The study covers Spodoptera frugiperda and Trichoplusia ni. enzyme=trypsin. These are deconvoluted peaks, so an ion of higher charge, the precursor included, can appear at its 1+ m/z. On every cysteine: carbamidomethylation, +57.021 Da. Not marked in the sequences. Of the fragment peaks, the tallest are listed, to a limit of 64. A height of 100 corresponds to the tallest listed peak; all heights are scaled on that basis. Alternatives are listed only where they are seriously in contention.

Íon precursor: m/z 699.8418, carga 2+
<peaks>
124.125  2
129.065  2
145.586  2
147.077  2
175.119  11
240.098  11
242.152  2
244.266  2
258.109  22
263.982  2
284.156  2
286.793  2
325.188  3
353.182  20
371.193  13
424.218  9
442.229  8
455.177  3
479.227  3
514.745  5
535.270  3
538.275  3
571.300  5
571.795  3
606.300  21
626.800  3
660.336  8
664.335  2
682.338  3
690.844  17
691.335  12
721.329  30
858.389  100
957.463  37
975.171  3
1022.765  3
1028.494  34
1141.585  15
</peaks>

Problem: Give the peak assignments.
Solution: 858.389 [y8+] | 957.463 [y9+] | 1028.494 [y10+] | 721.329 [y7+] | 258.109 [b2+] | 606.300 [y6+] | 353.182 [b3-H2O+] | 690.844 [parent-H2O++] | 1141.585 [y11+] | 371.193 [b3+] | 691.335 [parent-NH3++] | 240.098 [b2-H2O+] | 175.119 [y1+] | 424.218 [b4-H2O+] | 660.336 [b6-H2O+] | 442.229 [b4+] | 514.745 [y10++] | 571.300 [y11++] | 535.270 [y5+] | 626.800 [y12-NH3++] | 479.227 [y9++] | 242.152 [int(QL)]

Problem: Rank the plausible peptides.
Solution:
  EQLAVHDAMASAR [firm, 99%]

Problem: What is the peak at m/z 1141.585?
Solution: That's y11+ at m/z 1141.585, in other words the last 11 residues (LAVHDAMASAR), charge 1+.

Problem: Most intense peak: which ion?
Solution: The peak at m/z 858.389 is assigned to y8+, which represents the last 8 residues (HDAMASAR), charge 1+.

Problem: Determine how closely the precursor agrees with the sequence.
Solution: m/z calculated: 699.8434. Resulting error: -2.2 ppm.

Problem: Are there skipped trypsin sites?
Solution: No site was missed.